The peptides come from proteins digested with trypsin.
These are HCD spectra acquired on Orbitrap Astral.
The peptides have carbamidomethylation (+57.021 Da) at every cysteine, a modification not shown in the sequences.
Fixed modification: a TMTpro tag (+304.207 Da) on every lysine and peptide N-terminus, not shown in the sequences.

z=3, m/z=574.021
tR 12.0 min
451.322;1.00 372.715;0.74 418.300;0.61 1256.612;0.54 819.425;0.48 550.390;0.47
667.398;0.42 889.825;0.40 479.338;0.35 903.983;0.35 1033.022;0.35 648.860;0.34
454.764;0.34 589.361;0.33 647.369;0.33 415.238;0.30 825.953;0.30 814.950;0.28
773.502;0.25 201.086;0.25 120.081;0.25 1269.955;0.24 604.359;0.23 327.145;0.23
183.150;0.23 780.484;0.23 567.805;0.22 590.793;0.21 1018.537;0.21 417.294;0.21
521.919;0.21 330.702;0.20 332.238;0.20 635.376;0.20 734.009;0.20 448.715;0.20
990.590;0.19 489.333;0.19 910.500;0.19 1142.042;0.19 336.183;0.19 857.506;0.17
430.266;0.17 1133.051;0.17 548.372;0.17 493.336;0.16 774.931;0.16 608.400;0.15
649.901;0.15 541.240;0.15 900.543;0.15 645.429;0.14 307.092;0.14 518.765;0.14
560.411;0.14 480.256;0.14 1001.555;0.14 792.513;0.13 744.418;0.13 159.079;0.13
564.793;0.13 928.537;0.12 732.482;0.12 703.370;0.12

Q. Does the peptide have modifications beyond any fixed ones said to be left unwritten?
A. No reportable modification.

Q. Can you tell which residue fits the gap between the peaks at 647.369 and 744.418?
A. The step is 97.049; proline (P) has residue mass 97.053 and matches it.

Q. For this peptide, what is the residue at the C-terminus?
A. K, lysine.

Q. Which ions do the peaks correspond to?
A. 451.322 is y1, 550.390 is y2, 647.369 is b3, 332.238 is y3++, 857.506 is b5, 900.543 is a6, 792.513 is y4, 744.418 is b4, 928.537 is b6

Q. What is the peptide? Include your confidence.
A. VQDPLAELVK
Probability: 0.99
Other candidates: nothing close

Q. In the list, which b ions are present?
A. b3, b4, b5 and b6.

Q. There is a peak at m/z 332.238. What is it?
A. m/z: 332.238 | Ion: y3++ | Description: the last 3 residues (LVK), charge 2+